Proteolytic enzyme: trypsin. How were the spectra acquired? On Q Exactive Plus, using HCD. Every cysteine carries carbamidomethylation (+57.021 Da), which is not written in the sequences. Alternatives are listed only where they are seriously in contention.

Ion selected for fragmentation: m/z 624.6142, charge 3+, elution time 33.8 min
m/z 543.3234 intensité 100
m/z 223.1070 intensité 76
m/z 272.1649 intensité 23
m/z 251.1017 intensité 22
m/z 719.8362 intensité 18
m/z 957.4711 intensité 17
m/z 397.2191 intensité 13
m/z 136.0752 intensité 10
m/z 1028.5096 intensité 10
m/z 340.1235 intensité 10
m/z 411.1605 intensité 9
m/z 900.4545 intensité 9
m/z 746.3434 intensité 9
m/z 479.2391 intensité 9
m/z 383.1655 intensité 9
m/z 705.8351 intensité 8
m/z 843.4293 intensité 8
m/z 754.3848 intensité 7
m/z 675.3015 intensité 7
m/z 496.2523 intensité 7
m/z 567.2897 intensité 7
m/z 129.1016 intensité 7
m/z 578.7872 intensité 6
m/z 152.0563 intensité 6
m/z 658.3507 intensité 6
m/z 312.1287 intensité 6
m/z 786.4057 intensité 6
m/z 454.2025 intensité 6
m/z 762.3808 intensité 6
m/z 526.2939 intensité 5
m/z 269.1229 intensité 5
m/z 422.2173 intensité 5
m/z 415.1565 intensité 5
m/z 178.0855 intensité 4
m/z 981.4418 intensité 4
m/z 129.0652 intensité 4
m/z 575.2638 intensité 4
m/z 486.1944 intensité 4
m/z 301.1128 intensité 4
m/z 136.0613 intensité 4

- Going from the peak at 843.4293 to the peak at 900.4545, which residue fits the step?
  A difference of 57.0252 is observed; it matches glycine (G), residue mass 57.0215.

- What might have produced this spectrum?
  - SYLS(+79.97)GGAGAAGGGGADPGNKK, firm

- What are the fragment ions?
  543.3234 y5; 223.1070 a2; 272.1649 y5²⁺; 251.1017 b2; 957.4711 y11; 397.2191 internal PGNK; 136.0752 imm. Y; 1028.5096 y12; 900.4545 y10; 746.3434 b9-H3PO4; 479.2391 y11²⁺; 705.8351 y18-H3PO4²⁺; 843.4293 y9; 675.3015 b8-H3PO4; 129.1016 y1-H2O; 578.7872 y14²⁺; 658.3507 y6; 786.4057 y8; 762.3808 y19-H3PO4²⁺; 526.2939 y5-NH3; 269.1229 internal PGN; 422.2173 y9²⁺; 129.0652 internal GA; 301.1128 internal GGAD

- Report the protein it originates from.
  Transcriptional repressor protein YY1 (YY1, P25490), residues 184 to 204.

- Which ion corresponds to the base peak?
  m/z: 543.3234 | Ion: y5 | Description: the last 5 residues (PGNKK), charge 1+

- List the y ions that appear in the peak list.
  y5, y6, y8, y9, y10, y11, y12 and y14.